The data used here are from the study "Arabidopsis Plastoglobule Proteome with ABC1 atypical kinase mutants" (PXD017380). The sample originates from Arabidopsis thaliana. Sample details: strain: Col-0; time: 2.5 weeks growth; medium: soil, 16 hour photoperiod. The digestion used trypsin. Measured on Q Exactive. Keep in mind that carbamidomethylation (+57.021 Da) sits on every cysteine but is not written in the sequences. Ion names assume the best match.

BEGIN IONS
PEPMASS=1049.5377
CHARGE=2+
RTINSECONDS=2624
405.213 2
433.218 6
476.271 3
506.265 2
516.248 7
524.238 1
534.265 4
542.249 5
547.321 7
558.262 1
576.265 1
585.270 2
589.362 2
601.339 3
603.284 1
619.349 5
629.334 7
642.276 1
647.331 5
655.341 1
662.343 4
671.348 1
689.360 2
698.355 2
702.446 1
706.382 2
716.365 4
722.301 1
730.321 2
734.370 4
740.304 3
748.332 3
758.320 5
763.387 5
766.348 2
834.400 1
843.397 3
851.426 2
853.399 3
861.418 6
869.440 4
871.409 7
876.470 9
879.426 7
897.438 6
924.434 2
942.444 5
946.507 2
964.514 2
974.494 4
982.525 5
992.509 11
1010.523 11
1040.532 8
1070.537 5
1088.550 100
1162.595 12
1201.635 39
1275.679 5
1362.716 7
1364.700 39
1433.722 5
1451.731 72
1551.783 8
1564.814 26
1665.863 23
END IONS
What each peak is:
* 662.34 = y6
* 763.39 = y7
* 876.47 = y8
* 1088.55 = y10
* 1201.64 = y11
* 1364.70 = y12
* 1451.73 = y13
* 1564.81 = y14
* 1665.86 = y15
* 734.37 = b6
* 897.44 = b7
* 1010.52 = b8
* 1070.54 = y10-H2O
* 1433.72 = y13-H2O
* 516.25 = b4-H2O
* 629.33 = b5-H2O
* 716.37 = b6-H2O
* 879.43 = b7-H2O
* 992.51 = b8-H2O
* 405.21 = a3
* 706.38 = a6
* 869.44 = a7
* 982.53 = a8
* 1040.53 = p-H2O++
* 542.25 = int. PDLTD
Assignment: K[+27.9949]FETLSYLPDLTDSELAK (0.85)
Mods: formylation on K1
Formula: C95H148N20O33
Calculated monoisotopic mass: 2097.0518 Da
Mass error: +4.3 ppm
Bonds covered: 9 of 17
Order taken from the database: K1-E3, P9-D10, D13-K18